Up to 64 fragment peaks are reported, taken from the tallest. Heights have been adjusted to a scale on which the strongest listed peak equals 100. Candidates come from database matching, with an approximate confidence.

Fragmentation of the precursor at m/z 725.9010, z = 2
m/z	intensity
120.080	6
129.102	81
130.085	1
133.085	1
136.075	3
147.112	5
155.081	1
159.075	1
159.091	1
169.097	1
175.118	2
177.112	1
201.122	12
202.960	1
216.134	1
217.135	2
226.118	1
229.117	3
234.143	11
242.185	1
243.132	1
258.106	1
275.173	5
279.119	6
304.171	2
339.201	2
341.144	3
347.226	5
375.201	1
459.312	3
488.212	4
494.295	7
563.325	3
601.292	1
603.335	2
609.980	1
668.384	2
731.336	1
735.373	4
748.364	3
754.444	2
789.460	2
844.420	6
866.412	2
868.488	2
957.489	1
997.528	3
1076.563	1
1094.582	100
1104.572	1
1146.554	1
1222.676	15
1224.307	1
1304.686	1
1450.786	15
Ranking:
1) DLKPENFLFLSK - 99%
Mods: none; Theoretical neutral mass: 1449.7868 Da; Precursor mass error: +0.5 ppm; Bonds covered: 11 of 11; Observed mass: 1449.787 Da; Order not shown by the fragments: none
Annotated peaks: y1 147.112 | y2 234.143 | y3 347.226 | y4 494.295 | y6 754.444 | y7 868.488 | y8 997.528 | y9 1094.582 | y10 1222.676 | y11++ 668.384 | b2 229.117 | b7 844.420 | b8 957.489 | b9 1104.572 | b11 1304.686 | y1-H2O 129.102 | y1-NH3 130.085 | y2-H2O 216.134 | y9-H2O 1076.563 | y10-NH3++ 603.335 | b3-H2O 339.201 | a2 201.122 | parent 1450.786 | internal LK 242.185 | internal PEN 341.144 | internal NFL 375.201 | internal PENF 488.212 | internal PENFL 601.292 | internal PENFLF 748.364 | F immonium 120.080

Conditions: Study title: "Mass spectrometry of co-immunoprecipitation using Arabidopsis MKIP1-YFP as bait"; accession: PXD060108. Organism(s): Arabidopsis thaliana. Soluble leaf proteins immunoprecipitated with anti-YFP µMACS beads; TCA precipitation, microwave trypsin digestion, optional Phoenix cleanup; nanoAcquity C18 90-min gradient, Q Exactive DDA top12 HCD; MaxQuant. Recorded for this sample: strain: Col-0; extract: anti-YFP co-immunoprecipitate. Digestion enzyme: trypsin. Data acquired on Q Exactive. The software merged each recognised isotope cluster into one peak at charge 1.